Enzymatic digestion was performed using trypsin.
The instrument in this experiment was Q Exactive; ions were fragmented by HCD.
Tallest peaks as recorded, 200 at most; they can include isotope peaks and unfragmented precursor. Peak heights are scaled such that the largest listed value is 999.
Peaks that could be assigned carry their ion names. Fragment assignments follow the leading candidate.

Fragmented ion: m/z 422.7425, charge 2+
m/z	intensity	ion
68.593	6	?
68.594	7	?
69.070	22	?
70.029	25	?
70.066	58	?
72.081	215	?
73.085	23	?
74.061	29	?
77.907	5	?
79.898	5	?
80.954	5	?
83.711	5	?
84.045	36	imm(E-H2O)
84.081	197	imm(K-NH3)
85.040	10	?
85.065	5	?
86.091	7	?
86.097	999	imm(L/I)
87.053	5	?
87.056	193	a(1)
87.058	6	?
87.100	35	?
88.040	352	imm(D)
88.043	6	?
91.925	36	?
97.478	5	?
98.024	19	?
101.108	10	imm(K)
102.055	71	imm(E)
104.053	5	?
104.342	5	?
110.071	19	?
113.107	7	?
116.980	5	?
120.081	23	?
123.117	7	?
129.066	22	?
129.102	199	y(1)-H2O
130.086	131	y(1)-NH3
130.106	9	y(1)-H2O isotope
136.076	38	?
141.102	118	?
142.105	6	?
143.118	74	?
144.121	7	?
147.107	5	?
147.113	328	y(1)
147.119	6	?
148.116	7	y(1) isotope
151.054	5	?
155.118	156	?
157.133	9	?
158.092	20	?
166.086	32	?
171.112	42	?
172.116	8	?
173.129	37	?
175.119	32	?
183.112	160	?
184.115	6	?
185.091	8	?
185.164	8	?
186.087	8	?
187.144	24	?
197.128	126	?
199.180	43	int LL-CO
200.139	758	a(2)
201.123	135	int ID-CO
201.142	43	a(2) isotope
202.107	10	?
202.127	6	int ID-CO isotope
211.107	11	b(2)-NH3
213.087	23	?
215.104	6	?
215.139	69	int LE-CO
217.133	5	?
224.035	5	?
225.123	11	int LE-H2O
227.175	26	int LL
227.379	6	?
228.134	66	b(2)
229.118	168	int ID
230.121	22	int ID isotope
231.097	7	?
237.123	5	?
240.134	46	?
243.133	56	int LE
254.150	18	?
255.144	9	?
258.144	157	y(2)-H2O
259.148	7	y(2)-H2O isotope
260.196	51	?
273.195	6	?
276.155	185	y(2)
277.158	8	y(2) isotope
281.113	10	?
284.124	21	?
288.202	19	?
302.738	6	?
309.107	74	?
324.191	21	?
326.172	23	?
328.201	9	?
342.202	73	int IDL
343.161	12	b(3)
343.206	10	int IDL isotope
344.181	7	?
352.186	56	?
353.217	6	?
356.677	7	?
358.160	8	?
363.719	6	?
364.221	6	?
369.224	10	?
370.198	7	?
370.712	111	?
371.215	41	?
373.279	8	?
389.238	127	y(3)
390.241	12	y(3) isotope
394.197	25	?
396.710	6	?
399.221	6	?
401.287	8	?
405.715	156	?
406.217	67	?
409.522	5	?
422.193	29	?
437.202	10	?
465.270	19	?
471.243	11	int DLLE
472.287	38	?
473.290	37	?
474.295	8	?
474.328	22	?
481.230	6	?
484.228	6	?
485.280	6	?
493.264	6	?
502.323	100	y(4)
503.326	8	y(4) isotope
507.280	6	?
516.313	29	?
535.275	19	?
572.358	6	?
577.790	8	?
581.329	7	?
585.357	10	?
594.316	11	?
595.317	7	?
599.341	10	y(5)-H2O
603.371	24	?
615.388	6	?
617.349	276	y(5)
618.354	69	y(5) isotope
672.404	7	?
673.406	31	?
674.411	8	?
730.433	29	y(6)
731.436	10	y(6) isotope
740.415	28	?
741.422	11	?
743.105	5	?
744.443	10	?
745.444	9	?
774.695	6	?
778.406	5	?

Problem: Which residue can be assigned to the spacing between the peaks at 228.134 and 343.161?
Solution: The residue mass of aspartate (D) is 115.027, which matches the gap of 115.027.

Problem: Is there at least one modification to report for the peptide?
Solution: No, nothing to report.

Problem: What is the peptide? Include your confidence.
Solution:
1) NIDLLEK 0.99

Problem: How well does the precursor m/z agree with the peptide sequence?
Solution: The calculated value is m/z 422.7424, and the resulting error is +0.3 ppm.

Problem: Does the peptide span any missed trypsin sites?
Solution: It has none.